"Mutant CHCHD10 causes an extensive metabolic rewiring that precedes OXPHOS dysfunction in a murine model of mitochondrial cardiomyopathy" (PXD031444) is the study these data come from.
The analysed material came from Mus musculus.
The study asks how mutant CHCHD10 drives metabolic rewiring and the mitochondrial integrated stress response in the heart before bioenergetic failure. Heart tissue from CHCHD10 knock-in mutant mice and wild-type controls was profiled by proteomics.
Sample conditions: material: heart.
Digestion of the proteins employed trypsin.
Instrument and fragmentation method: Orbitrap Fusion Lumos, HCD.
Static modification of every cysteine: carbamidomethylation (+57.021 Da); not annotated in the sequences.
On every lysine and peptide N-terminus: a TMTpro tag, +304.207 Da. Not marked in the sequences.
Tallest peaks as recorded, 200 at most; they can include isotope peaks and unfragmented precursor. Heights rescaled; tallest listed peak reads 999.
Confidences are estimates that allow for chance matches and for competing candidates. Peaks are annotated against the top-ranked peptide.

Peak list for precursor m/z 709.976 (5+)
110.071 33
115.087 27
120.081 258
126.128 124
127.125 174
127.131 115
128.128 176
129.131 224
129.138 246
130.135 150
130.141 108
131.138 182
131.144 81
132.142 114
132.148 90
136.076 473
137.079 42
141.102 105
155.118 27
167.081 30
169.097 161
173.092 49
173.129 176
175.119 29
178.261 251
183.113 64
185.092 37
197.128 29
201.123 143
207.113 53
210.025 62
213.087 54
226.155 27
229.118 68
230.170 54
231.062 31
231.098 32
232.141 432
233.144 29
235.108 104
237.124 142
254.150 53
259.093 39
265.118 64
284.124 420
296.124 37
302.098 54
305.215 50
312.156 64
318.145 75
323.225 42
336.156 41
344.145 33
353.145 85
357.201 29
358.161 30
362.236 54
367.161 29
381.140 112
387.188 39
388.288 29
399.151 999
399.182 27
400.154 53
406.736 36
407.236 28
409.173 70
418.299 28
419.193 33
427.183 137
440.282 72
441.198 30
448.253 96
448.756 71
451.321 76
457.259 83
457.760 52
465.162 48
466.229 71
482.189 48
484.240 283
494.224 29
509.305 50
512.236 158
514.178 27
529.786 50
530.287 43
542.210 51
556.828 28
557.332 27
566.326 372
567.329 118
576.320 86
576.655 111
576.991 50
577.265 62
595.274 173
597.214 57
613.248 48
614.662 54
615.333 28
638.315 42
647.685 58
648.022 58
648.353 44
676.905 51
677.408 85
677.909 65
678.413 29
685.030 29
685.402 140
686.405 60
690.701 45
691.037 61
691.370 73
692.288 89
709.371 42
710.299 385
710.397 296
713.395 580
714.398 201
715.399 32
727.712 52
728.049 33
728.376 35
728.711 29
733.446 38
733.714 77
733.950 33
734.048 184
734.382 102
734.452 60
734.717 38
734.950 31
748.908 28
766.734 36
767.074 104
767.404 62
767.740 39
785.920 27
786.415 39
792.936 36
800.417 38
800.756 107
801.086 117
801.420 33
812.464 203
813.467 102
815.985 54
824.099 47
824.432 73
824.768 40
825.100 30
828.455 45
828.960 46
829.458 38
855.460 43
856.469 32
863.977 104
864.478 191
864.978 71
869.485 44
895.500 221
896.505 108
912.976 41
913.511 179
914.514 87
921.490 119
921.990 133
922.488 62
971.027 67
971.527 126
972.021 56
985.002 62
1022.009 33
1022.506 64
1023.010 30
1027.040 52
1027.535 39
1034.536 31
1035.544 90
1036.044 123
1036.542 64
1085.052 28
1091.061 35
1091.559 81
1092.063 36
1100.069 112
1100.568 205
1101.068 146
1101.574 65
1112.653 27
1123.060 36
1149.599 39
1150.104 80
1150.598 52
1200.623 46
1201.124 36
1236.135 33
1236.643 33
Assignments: 713.395 b4 | 136.076 immonium Y | 232.141 y2 | 566.326 b3 | 120.081 immonium F | 129.138 reporter | 129.131 reporter | 895.500 b6-18 | 1100.568 y17^2+ iso1 | 812.464 b5 | 714.398 b4 iso1 | 864.478 y13^2+ iso1 | 734.048 y17^3+ iso1 | 131.138 reporter | 913.511 b6 | 128.128 reporter | 127.125 reporter | 130.135 reporter | 1101.068 y17^2+ iso2 | 685.402 a4 | 921.990 y14^2+ iso1 | 971.527 y15^2+ iso1 | 126.128 reporter | 1036.044 y16^2+ iso1 | 921.490 y14^2+ | 567.329 b3 iso1 | 127.131 reporter | 132.142 reporter | 1100.069 y17^2+ | 576.655 y13^3+ iso1 | 896.505 b6-18 iso1 | 130.141 reporter | 863.977 y13^2+ | 734.382 y17^3+ iso2 | 813.467 b5 iso1 | 1035.544 y16^2+ | 132.148 reporter | 914.514 b6 iso1 | 576.320 y13^3+ | 131.144 reporter | 1091.559 y17-17^2+ | 1150.104 y18^2+ iso1 | 733.714 y17^3+ | 318.145 TYA-18 internal | 691.370 y16^3+ iso2 | 824.432 y20^3+ iso1 | 864.978 y13^2+ iso2 | 971.027 y15^2+ | 1101.574 y17^2+ iso3 | 1036.542 y16^2+ iso2 | 922.488 y14^2+ iso2 | 691.037 y16^3+ iso1 | 686.405 a4 iso1 | 648.022 y15^3+ iso1 | 647.685 y15^3+ | 972.021 y15^2+ iso2 | 362.236 b1 | 614.662 y14^3+ | 1027.040 y16-17^2+ | 1150.598 y18^2+ iso2 | 509.305 b2 | 576.991 y13^3+ iso2 | 305.215 whole tag | 824.099 y20^3+ | 828.960 y12^2+ iso1 | 690.701 y16^3+ | 828.455 y12^2+ | 648.353 y15^3+ iso2 | 855.460 y13-17^2+ | 137.079 immonium Y iso1 | 912.976 y14-17^2+ | 336.156 TYA internal | 824.768 y20^3+ iso2 | 1027.535 y16-17^2+ iso1 | 1149.599 y18^2+ | 829.458 y12^2+ iso2 | 734.717 y17^3+ iso3 | 800.417 y19^3+ | 1092.063 y17-17^2+ iso1 | 766.734 y18^3+ | 792.936 y11^2+ | 1091.061 y17-18^2+ | 344.145 EVD internal | 110.071 immonium H | 715.399 b4 iso2 | 825.100 y20^3+ iso3 | 358.161 VEE internal | 175.119 y1 | 233.144 y2 iso1 | 556.828 y7^2+ | 557.332 y7^2+ iso1 | 1112.653 y7
Sequences that fit: {"GFGFVTYATVEEVDAAMNARPHKVDGR": "99%"}
Mods: only the fixed ones
Elemental formula: C145[13C]14H247N39[15N]4O46S
Cleavages seen: 19 of 26
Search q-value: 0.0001
Protein's organism: Mus musculus
Order taken from the database: M17-R20, P21-D25